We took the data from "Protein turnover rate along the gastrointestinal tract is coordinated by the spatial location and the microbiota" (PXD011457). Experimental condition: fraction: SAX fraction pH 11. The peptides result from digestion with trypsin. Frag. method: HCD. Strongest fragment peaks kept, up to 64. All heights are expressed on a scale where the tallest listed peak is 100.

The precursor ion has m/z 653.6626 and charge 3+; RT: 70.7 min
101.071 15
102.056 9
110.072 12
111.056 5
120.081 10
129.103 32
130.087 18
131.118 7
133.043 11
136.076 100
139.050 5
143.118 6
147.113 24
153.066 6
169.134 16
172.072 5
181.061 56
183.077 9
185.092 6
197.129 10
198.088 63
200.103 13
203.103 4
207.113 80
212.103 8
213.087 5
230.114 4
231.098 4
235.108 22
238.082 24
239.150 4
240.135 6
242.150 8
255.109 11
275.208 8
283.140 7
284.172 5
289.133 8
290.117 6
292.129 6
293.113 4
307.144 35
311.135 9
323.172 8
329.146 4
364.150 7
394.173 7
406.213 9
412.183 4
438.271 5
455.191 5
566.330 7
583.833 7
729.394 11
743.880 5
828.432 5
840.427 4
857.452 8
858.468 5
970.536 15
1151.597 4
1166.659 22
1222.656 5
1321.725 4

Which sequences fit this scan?
AYEAQTEPVLQYYQKK
Certainty: 90%
Also possible: none in contention

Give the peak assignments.
imm. Y at 136.08 | a2 at 207.11 | y1-H2O at 129.10 | y1 at 147.11 | y9 at 1166.66 | b2 at 235.11 | y1-NH3 at 130.09 | imm. Q at 101.07 | y7 at 970.54 | y5 at 729.39 | imm. E at 102.06 | int EAQ-H2O at 311.14 | y6 at 857.45 | y2 at 275.21 | y4 at 566.33 | y9²⁺ at 583.83 | b3 at 364.15 | int QYY at 455.19 | int PVLQ at 438.27 | y6-NH3 at 840.43 | int EAQ at 329.15

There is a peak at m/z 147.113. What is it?
You are looking at y1 at m/z 147.113, which corresponds to the last residue (K), charge 1+.

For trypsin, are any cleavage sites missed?
No cut occurred after K15, so the count is 1.

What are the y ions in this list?
y1, y2, y4, y5, y6, y7 and y9.